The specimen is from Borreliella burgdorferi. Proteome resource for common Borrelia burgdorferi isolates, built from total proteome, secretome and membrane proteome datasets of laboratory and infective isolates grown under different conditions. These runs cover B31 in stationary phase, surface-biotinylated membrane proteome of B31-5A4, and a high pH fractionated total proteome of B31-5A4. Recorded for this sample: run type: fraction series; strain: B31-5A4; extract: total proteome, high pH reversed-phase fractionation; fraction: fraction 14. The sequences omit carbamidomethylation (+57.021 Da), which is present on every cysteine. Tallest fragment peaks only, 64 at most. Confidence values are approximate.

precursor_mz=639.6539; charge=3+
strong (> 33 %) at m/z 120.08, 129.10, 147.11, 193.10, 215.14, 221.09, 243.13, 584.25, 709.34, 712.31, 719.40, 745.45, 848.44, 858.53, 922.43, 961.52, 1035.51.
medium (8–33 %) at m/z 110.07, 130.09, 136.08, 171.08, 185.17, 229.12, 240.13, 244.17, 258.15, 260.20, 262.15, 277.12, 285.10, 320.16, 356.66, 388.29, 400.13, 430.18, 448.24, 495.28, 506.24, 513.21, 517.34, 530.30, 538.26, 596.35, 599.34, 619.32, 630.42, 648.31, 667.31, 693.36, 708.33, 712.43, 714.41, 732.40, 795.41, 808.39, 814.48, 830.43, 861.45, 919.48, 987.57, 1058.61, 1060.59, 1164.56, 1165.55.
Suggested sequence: M(ox)HDLAQM(ox)AEIDLEKIK, very high
PTMs: oxidation on M1 and oxidation on M7
Theoretical neutral mass: 1915.9383 Da
Measured neutral mass: 1915.940 Da
Interpreted peaks: 110.07: immonium H, 129.10: y1-H2O, 130.09: y1-NH3, 147.11: y1, 260.20: y2, 285.10: b2, 356.66: b6++, 388.29: y3, 400.13: b3, 430.18: b7++, 513.21: b4, 517.34: y4, 584.25: b5, 630.42: y5, 648.31: b6-CH4SO, 712.31: b6, 745.45: y6, 858.53: y7, 987.57: y8, 1058.61: y9